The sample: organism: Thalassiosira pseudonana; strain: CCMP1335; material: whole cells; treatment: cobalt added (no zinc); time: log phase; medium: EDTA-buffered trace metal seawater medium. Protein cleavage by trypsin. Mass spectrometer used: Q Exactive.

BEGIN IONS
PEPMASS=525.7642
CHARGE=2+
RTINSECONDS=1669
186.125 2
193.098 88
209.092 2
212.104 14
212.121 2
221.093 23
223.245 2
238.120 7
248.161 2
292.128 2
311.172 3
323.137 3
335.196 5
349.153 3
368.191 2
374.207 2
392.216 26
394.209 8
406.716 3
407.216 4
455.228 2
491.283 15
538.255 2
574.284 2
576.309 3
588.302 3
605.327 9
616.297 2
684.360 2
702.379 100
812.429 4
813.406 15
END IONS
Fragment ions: y2 (248.161), y3 (335.196), y4 (392.216), y5 (491.283), y6 (605.327), y7 (702.379), b2 (221.093), b3 (349.153), y4-H2O (374.207), y6-NH3 (588.302), y7-H2O (684.360), y8-H2O (812.429), y8-NH3 (813.406), y8-H2O++ (406.716), y8-NH3++ (407.216), a2 (193.098), int PN (212.104), int YQ (292.128), int PNV (311.172), int PNVG (368.191), int PNVGS (455.228)
Match: GYQPNVGSTK, very high
Mods: none | Elemental formula: C45H71N13O16 | Precursor error: -0.3 ppm | Intensity explained: 90% | Backbone bonds with an ion: 7 of 9 | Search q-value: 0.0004 | Order not fixed by the main ion series: G1-Y2, T9-K10